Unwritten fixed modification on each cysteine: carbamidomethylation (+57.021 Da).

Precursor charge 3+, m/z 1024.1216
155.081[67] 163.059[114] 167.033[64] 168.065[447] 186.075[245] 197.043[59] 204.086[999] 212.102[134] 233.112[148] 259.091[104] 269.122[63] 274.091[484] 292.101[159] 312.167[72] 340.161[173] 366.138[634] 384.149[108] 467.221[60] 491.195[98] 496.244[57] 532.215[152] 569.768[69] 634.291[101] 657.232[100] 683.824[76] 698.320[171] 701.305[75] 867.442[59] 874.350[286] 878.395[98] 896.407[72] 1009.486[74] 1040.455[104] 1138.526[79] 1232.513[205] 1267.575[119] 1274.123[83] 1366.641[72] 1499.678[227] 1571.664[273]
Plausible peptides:
#1 QSAGGMPGGMPGGFPGGGAPPSGGASSGPTIEEVD (low, 60%)
#2 anything else (low, 40%)
Neutral mass: 3069.343 Da
Fragment annotation: y2 (233.112), y4 (491.195), y16 (1499.678), b6 (532.215), b10 (874.350), b14 (1232.513), b19 (1571.664), b3-H2O (269.122), b5-NH3 (384.149), internal PGG (212.102), internal PGGGA (340.161), internal PPSGGA (467.221)

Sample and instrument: For digestion, trypsin was used. Fragmentation technique: HCD.